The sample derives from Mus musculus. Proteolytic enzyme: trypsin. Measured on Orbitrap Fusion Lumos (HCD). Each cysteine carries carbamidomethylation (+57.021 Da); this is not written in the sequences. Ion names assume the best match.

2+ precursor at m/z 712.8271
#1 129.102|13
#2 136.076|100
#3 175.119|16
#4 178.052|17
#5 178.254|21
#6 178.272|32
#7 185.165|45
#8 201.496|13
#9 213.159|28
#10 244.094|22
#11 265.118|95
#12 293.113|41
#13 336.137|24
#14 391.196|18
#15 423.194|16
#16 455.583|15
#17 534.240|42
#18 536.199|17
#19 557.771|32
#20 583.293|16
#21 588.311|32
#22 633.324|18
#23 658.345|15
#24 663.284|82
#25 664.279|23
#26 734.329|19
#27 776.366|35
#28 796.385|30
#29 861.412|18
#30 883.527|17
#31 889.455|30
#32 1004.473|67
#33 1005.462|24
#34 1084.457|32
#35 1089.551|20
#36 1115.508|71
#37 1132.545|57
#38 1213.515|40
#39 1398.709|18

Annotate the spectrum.
y4 534.240
y5 663.284
y6 776.366
y7 889.455
y8 1004.473
y9 1132.545
b2 293.113
b4 536.199
y1-18 129.102
y9-17 1115.508
y9-18^2 557.771
a2 265.118
int QD 244.094
Y immonium 136.076

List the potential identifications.
1. YEQDLIEEEEK (confidence 99%)